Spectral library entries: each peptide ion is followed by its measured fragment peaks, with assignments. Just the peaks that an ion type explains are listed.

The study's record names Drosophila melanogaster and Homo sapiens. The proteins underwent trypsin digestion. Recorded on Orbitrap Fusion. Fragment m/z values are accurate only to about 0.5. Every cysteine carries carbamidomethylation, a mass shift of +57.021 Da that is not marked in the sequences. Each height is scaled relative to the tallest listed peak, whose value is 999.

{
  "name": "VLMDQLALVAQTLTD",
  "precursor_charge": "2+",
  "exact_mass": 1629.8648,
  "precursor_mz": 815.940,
  "mass_to_charge": [185.1,213.1,217.0,235.0,344.1,587.4,630.2,672.3,700.2,771.3,772.3,842.4,884.4,983.4,984.5,1054.5],
  "ab": [429,532,252,999,201,272,308,414,275,627,329,210,746,327,242,253],
  "annotation": ["a2+","b2+","y2-H2O+","y2+","b3+","b5+","y6-H2O+","a6+","b6+","b7+","b7+ 13C","y8-H2O+","b8+","b9+","b9+ 13C","b10+"]
}
How sure: 0.99

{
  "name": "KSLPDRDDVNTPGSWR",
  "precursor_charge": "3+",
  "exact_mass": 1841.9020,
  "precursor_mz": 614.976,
  "mass_to_charge": [175.3,216.3,301.8,464.2,570.8,585.3,602.3,603.4,609.4,621.2,651.8,703.3,704.3,709.4,749.0,757.7,812.3,814.3,817.3,849.0,857.9,916.3],
  "ab": [68,40,165,81,56,36,399,191,280,49,89,185,58,32,92,457,35,210,59,167,999,70],
  "annotation": ["y1+","b2+","y5++","b8++","b10++","y5-NH3+","y5+","y5+ 13C","prec-H2O+++","b11++","y11++","y6+","y6+ 13C","y12++","y13-H2O++","y13++","b7+","y14++","y7+","y15-H2O++","y15++","y8+"]
}
How sure: 0.99

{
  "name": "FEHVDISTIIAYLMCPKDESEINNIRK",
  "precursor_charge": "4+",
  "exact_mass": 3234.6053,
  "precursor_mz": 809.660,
  "mass_to_charge": [120.1,129.1,136.0,249.1,277.0,414.1,513.2,521.9,578.4,614.0,628.2,644.3,713.3,722.0,741.3,757.4,801.8,867.5,870.4,911.3,912.3,924.1,929.4,930.3,1005.6,1041.1,1097.7],
  "ab": [106,87,325,139,86,181,190,169,220,192,128,196,94,568,294,110,468,641,93,330,226,561,251,181,786,999,575],
  "annotation": ["imm(F)","y1-H2O+","imm(Y)","a2+","b2+","b3+","b4+","b9++","b10++","b11++","b5+","y5+","a6+","y12++","b6+","y6+","y13++","y14++","y22+++","b8-H2O+","b8-H2O+ 13C","y15++","b8+","b8+ 13C","y16++","y17++","y18++"]
}
How sure: 0.99

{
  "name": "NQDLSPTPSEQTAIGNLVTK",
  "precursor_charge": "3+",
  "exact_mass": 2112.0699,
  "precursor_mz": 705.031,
  "mass_to_charge": [147.1,243.1,248.2,341.0,347.2,358.1,460.2,471.1,523.2,540.1,558.1,631.3,632.2,679.3,738.3,744.4,745.5,756.2,815.4,816.3,916.4,917.4],
  "ab": [217,543,347,211,225,537,194,336,224,224,484,999,275,410,221,750,190,293,557,236,441,270],
  "annotation": ["y1+","b2+","y2+","b3-NH3+","y3+","b3+","y4+","b4+","y10++","b5-H2O+","b5+","y6+","y6+ 13C","y13++","b7-H2O+","y7+","y7+ 13C","b7+","y8+","y8+ 13C","y9+","y9+ 13C"]
}
How sure: 0.99

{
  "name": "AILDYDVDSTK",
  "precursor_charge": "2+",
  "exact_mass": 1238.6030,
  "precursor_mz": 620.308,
  "mass_to_charge": [129.1,136.1,147.1,157.1,185.2,248.2,280.1,298.2,335.2,413.3,450.2,528.3,549.2,550.2,664.3,665.2,827.3,828.3,924.3,925.4,926.4,942.3,943.3,1037.4,1055.4,1056.3],
  "ab": [83,98,66,999,460,36,40,70,155,32,154,29,167,37,175,51,369,156,34,267,105,478,213,28,637,297],
  "annotation": ["y1-H2O+","imm(Y)","y1+","a2+","b2+","y2+","b3-H2O+","b3+","y3+","b4+","y4+","y9++","y5+","y5+ 13C","y6+","y6+ 13C","y7+","y7+ 13C","y8-H2O+","y8-NH3+","y8-NH3+ 13C","y8+","y8+ 13C","y9-H2O+","y9+","y9+ 13C"]
}
How sure: 0.99